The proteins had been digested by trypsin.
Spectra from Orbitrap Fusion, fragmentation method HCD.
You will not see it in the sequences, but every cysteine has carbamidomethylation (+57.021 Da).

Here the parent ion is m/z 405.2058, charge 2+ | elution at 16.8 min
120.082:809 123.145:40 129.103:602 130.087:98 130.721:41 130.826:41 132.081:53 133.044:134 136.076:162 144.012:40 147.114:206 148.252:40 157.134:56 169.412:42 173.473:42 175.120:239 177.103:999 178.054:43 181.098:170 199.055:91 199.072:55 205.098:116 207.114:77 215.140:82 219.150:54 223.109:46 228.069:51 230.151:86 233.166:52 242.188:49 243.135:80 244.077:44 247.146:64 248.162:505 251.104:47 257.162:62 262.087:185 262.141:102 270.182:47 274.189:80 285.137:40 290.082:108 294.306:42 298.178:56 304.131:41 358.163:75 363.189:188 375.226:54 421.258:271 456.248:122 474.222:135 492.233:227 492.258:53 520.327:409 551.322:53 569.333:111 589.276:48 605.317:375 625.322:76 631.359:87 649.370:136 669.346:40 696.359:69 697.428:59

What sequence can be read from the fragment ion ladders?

Precursor record: m/z 405.2058 | charge 2+ | neutral mass 808.397 Da.

y-ion ladder, read starting at the C-terminus, from H2O plus a proton (19.018):
y1 147.114: +128.096 = K
y2 248.162: +101.048 = T
y3 363.189: +115.027 = D
y4 492.233: +129.044 = E
y5 605.317: +113.084 = L/I
Gap between the last y ion and the whole peptide (MH+): 204.09 = tentatively F + G, order unknown

Combined: <204.09>LEDTK. These steps give only the mass of each gap. I and L are not distinguished.

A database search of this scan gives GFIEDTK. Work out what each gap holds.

Gap 204.09 -> GF (204.090)
The whole peptide comes to 808.397 Da, against 808.397 measured.

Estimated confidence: 0.99
Fragment annotation: {"y1": 147.11, "y2": 248.16, "y3": 363.19, "y4": 492.23, "y5": 605.32, "b2": 205.10, "y1-H2O": 129.10, "y1-NH3": 130.09, "y2-H2O": 230.15, "y4-H2O": 474.22, "a2": 177.10, "internal-IE-CO": 215.14, "internal-IE": 243.14, "internal-IED": 358.16, "imm. F": 120.08}